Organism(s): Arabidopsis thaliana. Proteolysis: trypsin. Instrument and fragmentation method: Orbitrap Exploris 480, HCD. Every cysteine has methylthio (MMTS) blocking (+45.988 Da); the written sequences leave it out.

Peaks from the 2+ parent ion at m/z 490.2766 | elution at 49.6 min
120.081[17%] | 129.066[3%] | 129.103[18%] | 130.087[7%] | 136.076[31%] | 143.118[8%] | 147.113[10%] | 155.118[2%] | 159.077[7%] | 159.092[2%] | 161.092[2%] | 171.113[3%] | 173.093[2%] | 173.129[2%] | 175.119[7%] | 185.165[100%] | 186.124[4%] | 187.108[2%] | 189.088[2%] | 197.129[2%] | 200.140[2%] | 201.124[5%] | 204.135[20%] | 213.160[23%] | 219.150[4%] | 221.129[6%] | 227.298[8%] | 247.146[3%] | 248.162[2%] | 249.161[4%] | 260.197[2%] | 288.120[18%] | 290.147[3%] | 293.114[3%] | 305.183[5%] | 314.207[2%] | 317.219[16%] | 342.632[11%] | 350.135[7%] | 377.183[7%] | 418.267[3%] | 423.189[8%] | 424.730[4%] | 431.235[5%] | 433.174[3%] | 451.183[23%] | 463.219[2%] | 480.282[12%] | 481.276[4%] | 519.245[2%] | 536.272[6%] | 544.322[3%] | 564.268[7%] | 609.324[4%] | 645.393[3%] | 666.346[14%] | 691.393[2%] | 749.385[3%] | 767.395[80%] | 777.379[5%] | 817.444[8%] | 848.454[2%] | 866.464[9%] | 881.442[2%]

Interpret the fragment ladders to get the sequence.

The precursor has m/z 490.2766 and charge 2+, which gives a neutral mass of 978.539 Da.

y ions in order from the C-terminus, measured from water plus a proton (19.018):
y1 147.113: +128.095 = K
y2 204.135: +57.022 = G
y3 317.219: +113.084 = L/I
y4 480.282: +163.063 = Y
y5 609.324: +129.042 = E
y6 666.346: +57.022 = G
y7 767.395: +101.049 = T
y8 866.464: +99.069 = V
Interval from the last y ion to the full peptide (MH+): 113.08 = L/I

Here is the b series, read from the N-terminus and starting from a proton (1.007):
b2 213.160: +212.153 = tentatively L/I + V, order unknown
b3 314.207: +101.047 = T

Matched peptide: LVTGEYIGK. Calculated mass: 978.539 Da. Note that the steps do not separate L from I.

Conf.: 0.99
Annotation: 129.103 -> y1-H2O; 130.087 -> y1-NH3; 136.076 -> imm(Y); 143.118 -> internal-IG-CO; 147.113 -> y1; 159.077 -> internal-TG; 171.113 -> internal-IG; 173.129 -> internal-VT-CO; 185.165 -> a2; 186.124 -> y2-H2O; 187.108 -> y2-NH3; 201.124 -> internal-VT; 204.135 -> y2; 213.160 -> b2; 288.120 -> internal-TGE; 293.114 -> internal-EY; 314.207 -> b3; 317.219 -> y3; 350.135 -> internal-GEY; 424.730 -> y8-H2O++; 451.183 -> internal-TGEY; 463.219 -> internal-GEYI; 480.282 -> y4; 481.276 -> precursor-H2O++; 609.324 -> y5; 666.346 -> y6; 749.385 -> y7-H2O; 767.395 -> y7; 848.454 -> y8-H2O; 866.464 -> y8